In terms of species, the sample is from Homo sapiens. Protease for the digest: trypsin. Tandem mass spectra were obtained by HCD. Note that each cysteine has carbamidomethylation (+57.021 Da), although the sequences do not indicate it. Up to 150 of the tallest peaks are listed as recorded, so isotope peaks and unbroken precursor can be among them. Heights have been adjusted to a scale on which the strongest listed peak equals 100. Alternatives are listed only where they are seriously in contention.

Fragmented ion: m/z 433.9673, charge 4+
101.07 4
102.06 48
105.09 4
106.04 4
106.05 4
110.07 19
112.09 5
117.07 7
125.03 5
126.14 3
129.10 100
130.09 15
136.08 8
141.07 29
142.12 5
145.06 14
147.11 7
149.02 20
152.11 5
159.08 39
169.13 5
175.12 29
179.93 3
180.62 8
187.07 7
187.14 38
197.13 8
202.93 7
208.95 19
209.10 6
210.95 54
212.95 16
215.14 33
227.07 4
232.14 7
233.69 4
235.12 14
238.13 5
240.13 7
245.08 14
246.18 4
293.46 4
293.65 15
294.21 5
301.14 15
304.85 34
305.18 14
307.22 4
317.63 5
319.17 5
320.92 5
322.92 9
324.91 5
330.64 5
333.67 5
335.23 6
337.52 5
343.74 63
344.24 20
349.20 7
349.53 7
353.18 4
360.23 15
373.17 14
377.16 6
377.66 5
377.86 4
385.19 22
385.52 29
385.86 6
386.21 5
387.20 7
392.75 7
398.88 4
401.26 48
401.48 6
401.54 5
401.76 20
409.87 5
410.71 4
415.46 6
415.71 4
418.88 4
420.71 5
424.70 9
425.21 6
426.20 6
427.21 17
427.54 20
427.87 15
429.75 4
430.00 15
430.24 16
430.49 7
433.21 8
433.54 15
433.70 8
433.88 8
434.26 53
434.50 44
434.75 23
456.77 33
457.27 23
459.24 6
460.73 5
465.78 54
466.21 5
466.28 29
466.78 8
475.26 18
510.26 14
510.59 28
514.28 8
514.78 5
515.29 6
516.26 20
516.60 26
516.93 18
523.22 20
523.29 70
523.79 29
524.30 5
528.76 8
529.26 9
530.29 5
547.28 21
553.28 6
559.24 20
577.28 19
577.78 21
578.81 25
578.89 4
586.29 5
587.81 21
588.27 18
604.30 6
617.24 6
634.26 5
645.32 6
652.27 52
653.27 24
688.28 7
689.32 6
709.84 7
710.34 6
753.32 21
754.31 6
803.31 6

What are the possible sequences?
GEKEDEDEDVKKRR
Est. probability: 99%
Other candidates: nothing close

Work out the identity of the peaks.
102.06 is immonium E | 112.09 is immonium R-NH3 | 159.08 is a2 | 175.12 is y1 | 187.07 is b2 | 294.21 is y4^2 | 335.23 is y5-NH3^2 | 343.74 is y5^2 | 344.24 is y5^2 M+1 | 349.20 is y8^3 | 373.17 is int. KED | 392.75 is y6-NH3^2 | 401.26 is y6^2 | 401.76 is y6^2 M+1 | 426.20 is b4-H2O | 456.77 is y7-H2O^2 | 457.27 is y7-H2O^2 M+1 | 465.78 is y7^2 | 466.28 is y7^2 M+1 | 466.78 is y7^2 M+2 | 514.28 is y8-H2O^2 | 516.26 is y12^3 | 516.60 is y12^3 M+1 | 516.93 is y12^3 M+2 | 523.29 is y8^2 | 523.79 is y8^2 M+1 | 524.30 is y8^2 M+2 | 559.24 is b5 | 578.81 is y9-H2O^2 | 587.81 is y9^2 | 645.32 is y10^2 | 688.28 is b6 | 709.84 is y11^2 | 710.34 is y11^2 M+1 | 803.31 is b7

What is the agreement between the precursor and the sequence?
The m/z calculates to 433.9670, so the error is +0.8 ppm.

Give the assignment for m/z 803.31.
The peak at m/z 803.31 is assigned to b7, which represents the first 7 residues (GEKEDED), charge 1+.

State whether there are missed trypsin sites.
The chain stayed uncut after K3, K11, K12 and R13, which makes 4.

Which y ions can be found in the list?
y1, y4, y5, y6, y7, y8, y9, y10, y11 and y12.